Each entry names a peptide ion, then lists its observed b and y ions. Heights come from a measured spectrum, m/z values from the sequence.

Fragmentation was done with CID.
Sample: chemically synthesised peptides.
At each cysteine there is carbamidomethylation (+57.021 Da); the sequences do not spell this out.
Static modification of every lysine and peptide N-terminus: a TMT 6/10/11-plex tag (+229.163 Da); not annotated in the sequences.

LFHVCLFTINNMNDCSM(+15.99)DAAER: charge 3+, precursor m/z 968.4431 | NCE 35
(304.1616, 10%) [y2] (314.1944, 10%) [b3 2+] (343.2543, 14%) [b1] (363.7286, 10%) [b4 2+] (375.1987, 14%) [y3] (398.1687, 19%) [y7 2+] (443.7440, 38%) [b5 2+] (446.2358, 19%) [y4]
(478.1840, 5%) [y8 2+] (490.3227, 19%) [b2] (500.2860, 38%) [b6 2+] (561.2627, 19%) [y5] (573.8202, 29%) [b7 2+] (592.7190, 10%) [y10 2+] (624.3441, 29%) [b8 2+] (627.3816, 29%) [b3]
(658.2392, 29%) [y11 2+] (680.8861, 29%) [b9 2+] (708.2981, 24%) [y6] (715.2607, 67%) [y12 2+] (726.4500, 48%) [b4] (737.9075, 52%) [b10 2+] (772.2822, 24%) [y13 2+] (794.9290, 76%) [b11 2+]
(795.3301, 62%) [y7] (828.8242, 52%) [y14 2+] (860.4492, 100%) [b12 2+] (879.3480, 57%) [y15 2+] (886.4807, 43%) [b5] (917.4707, 71%) [b13 2+] (952.8822, 33%) [y16 2+] (955.3608, 19%) [y8]
(974.9842, 10%) [b14 2+] (999.5647, 33%) [b6] (1009.4243, 19%) [y17 2+] (1054.9995, 29%) [b15 2+] (1070.3877, 62%) [y9] (1089.4396, 19%) [y18 2+] (1098.5155, 19%) [b16 2+] (1138.9738, 19%) [y19 2+]
(1146.6332, 33%) [b7] (1172.0332, 19%) [b17 2+] (1184.4307, 71%) [y10] (1207.5033, 14%) [y20 2+] (1229.5468, 33%) [b18 2+] (1247.6808, 19%) [b8] (1265.0653, 57%) [b19 2+] (1281.0375, 19%) [y21 2+]
(1300.5839, 38%) [b20 2+] (1315.4712, 29%) [y11] (1360.7649, 14%) [b9] (1365.1051, 38%) [b21 2+] (1429.5140, 29%) [y12] (1474.8079, 5%) [b10] (1543.5570, 38%) [y13] (1656.6411, 14%) [y14]
(1757.6887, 5%) [y15]

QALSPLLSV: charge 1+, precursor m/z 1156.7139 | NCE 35
(358.2288, 13%) [b1] (429.2659, 21%) [b2] (528.3392, 4%) [y5] (542.3500, 40%) [b3] (615.3712, 2%) [y6] (629.3820, 88%) [b4] (726.4348, 2%) [b5] (799.4924, 1%) [y8]
(839.5188, 54%) [b6] (952.6029, 100%) [b7] (1039.6349, 57%) [b8]

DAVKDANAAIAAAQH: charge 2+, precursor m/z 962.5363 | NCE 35
(345.1971, 6%) [b1] (355.1725, 4%) [y3] (416.2343, 2%) [b2] (426.2096, 4%) [y4] (497.2467, 9%) [y5] (515.3027, 3%) [b3] (586.8374, 2%) [b7 2+] (610.3307, 4%) [y6]
(622.3560, 11%) [b8 2+] (657.8745, 42%) [b9 2+] (681.3679, 3%) [y7] (705.3885, 4%) [y12 2+] (714.4166, 53%) [b10 2+] (749.9351, 73%) [b11 2+] (752.4050, 2%) [y8] (785.4537, 100%) [b12 2+]
(790.4413, 21%) [y14 2+] (820.9722, 76%) [b13 2+] (866.4479, 3%) [y9] (872.5605, 6%) [b4] (885.0015, 81%) [b14 2+] (937.4850, 15%) [y10] (987.5875, 31%) [b5] (1052.5120, 4%) [y11]
(1058.6246, 4%) [b6] (1172.6676, 6%) [b7] (1243.7047, 10%) [b8] (1314.7418, 16%) [b9] (1409.7699, 3%) [y12] (1427.8258, 21%) [b10] (1498.8629, 13%) [b11] (1569.9000, 13%) [b12]
(1579.8754, 4%) [y14] (1640.9371, 13%) [b13] (1768.9957, 10%) [b14]

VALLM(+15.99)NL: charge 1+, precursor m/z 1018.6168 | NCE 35
(329.2386, 14%) [b1] (393.1802, 2%) [y3] (400.2757, 30%) [b2] (506.2643, 2%) [y4] (513.3598, 62%) [b3] (619.3484, 1%) [y5] (626.4438, 100%) [b4] (690.3855, 8%) [y6]
(773.4792, 47%) [b5] (887.5222, 54%) [b6]

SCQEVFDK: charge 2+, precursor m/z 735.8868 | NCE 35
(317.2022, 6%) [b1] (376.2757, 90%) [y1] (477.2329, 6%) [b2] (491.3027, 10%) [y2] (577.7893, 4%) [y7 2+] (605.2914, 17%) [b3] (638.3711, 28%) [y3] (833.4025, 23%) [b5]
(866.4821, 9%) [y5] (980.4709, 12%) [b6] (994.5406, 4%) [y6] (1095.4978, 100%) [b7] (1154.5713, 8%) [y7]

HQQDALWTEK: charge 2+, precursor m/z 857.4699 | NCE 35
(367.2291, 18%) [b1] (376.2757, 29%) [y1] (495.2877, 16%) [b2] (505.3183, 13%) [y2] (605.3143, 2%) [b8 2+] (606.3660, 33%) [y3] (623.3463, 11%) [b3] (674.3589, 1%) [y9 2+]
(738.3732, 100%) [b4] (792.4453, 46%) [y4] (809.4103, 26%) [b5] (905.5294, 19%) [y5] (922.4944, 35%) [b6] (976.5665, 90%) [y6] (1091.5934, 21%) [y7] (1108.5737, 19%) [b7]
(1209.6213, 5%) [b8] (1219.6520, 17%) [y8] (1338.6639, 15%) [b9] (1347.7106, 19%) [y9]

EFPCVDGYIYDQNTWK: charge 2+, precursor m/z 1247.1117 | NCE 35
(359.2128, 6%) [b1] (376.2757, 5%) [y1] (506.2812, 25%) [b2] (562.3550, 11%) [y2] (603.3340, 2%) [b3] (663.4027, 8%) [y3] (763.3646, 9%) [b4] (777.4457, 8%) [y4]
(862.4330, 10%) [b5] (905.5042, 43%) [y5] (977.4600, 100%) [b6] (994.4747, 2%) [y14 2+] (1020.5312, 17%) [y6] (1034.4814, 7%) [b7] (1068.0089, 3%) [y15 2+] (1183.5945, 29%) [y7]
(1197.5448, 17%) [b8] (1296.6786, 19%) [y8] (1310.6288, 19%) [b9] (1459.7419, 5%) [y9] (1473.6921, 10%) [b10] (1516.7633, 92%) [y10] (1588.7191, 41%) [b11] (1631.7903, 16%) [y11]
(1716.7777, 4%) [b12] (1730.8588, 4%) [y12] (1830.8207, 4%) [b13] (1890.8894, 2%) [y13] (1931.8683, 3%) [b14] (1987.9421, 22%) [y14]